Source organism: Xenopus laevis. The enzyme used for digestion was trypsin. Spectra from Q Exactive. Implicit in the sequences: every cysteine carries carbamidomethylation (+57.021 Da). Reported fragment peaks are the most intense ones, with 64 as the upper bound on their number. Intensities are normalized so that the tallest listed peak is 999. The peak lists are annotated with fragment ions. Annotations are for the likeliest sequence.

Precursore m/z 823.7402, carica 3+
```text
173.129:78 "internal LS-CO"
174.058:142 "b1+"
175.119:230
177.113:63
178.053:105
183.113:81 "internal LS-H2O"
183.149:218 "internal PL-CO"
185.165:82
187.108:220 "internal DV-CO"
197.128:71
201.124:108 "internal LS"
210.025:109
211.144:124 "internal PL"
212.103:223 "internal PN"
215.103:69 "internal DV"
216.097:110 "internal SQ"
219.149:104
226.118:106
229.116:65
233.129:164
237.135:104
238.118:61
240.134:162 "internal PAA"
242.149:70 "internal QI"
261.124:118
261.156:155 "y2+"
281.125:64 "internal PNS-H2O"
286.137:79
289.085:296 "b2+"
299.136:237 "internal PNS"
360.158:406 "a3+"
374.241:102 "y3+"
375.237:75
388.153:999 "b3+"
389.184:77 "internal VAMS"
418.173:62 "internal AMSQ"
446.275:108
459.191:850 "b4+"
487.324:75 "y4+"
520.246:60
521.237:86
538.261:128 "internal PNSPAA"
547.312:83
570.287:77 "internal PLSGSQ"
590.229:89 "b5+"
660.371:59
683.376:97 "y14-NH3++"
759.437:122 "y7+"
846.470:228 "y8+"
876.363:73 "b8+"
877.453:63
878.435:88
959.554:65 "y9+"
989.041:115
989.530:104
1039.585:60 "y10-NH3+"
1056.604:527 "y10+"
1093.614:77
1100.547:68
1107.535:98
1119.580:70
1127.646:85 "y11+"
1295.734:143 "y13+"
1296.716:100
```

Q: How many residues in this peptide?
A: 24 residues.

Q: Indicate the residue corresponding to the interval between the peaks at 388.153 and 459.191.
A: The difference is 71.038, which corresponds to alanine (A), residue mass 71.037.

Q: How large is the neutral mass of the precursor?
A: Computed: 2468.199 Da. Method: (m/z − 1.00728) × 3.

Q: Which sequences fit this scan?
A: (ac)-MDVAMSQAPNSPAAPLSGSQILNK
Estimated confidence: confident

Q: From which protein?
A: Double-stranded RNA-binding protein Staufen homolog 1 (stau1.S, A0A8J1LZT1), residues 1 to 24; it is shared, with other genes numbering 1.

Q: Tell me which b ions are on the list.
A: b1, b2, b3, b4, b5 and b8.

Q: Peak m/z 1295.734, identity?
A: m/z: 1295.734 | Ion: y13+ | Description: the last 13 residues (PAAPLSGSQILNK), charge 1+